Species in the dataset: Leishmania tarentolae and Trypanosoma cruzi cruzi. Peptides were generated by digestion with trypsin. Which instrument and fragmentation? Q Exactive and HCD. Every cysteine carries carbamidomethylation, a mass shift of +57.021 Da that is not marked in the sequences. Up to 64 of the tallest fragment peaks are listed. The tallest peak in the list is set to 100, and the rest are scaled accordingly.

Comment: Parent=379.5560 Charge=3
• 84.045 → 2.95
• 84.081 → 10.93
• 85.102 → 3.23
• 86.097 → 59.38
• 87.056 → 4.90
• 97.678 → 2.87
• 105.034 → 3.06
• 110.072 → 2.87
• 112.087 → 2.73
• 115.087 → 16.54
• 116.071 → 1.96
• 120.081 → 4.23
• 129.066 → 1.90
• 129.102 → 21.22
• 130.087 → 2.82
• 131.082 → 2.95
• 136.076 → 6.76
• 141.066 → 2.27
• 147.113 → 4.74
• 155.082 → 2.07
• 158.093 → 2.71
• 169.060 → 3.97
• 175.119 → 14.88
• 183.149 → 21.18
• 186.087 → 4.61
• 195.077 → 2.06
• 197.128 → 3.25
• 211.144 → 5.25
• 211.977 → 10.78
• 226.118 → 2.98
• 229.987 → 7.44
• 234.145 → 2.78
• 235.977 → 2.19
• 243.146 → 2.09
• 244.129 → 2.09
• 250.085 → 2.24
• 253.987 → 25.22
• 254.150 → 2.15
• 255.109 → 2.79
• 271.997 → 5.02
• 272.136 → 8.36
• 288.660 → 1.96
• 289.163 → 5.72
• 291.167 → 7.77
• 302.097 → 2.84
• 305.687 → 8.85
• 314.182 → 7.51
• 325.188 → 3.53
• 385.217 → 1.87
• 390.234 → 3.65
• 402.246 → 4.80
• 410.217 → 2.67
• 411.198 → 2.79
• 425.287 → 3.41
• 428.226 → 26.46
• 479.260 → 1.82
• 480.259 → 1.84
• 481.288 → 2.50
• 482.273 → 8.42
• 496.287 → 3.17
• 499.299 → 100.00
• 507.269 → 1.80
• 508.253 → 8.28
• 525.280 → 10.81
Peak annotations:
- Q-NH3 immonium, 84.045
- K-NH3 immonium, 84.081
- L/I immonium, 86.097
- N immonium, 87.056
- R-NH3 immonium, 112.087
- a(2), 158.093
- b(2)-NH3, 169.060
- y(1), 175.119
- internal-PI-CO, 183.149
- b(2), 186.087
- internal-PI, 211.144
- internal-KN, 243.146
- y(2)-NH3, 272.136
- y(2), 289.163
- b(3), 314.182
- internal-NPI, 325.188
- y(3)-NH3, 385.217
- y(3), 402.246
- b(4)-H2O, 410.217
- b(4)-NH3, 411.198
- b(4), 428.226
- y(4)-H2O, 481.288
- y(4)-NH3, 482.273
- y(4), 499.299
- b(5)-H2O, 507.269
- b(5)-NH3, 508.253
- b(5), 525.280
Candidate: GQKNPIPINR
Probability: 99%
Competing matches: none in contention
Theoretical neutral mass: 1135.6462 Da | Explained intensity: 64% | Bonds covered: 8 of 9 | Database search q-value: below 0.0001 | Protein match: Large ribosomal subunit protein uL4m (LtaPh_1112600, A0A640KBE3) | Location: 327-336 | Protein's organism: Leishmania tarentolae | Neutral mass: 1135.646 Da | Order not shown by the fragments: G1-Q2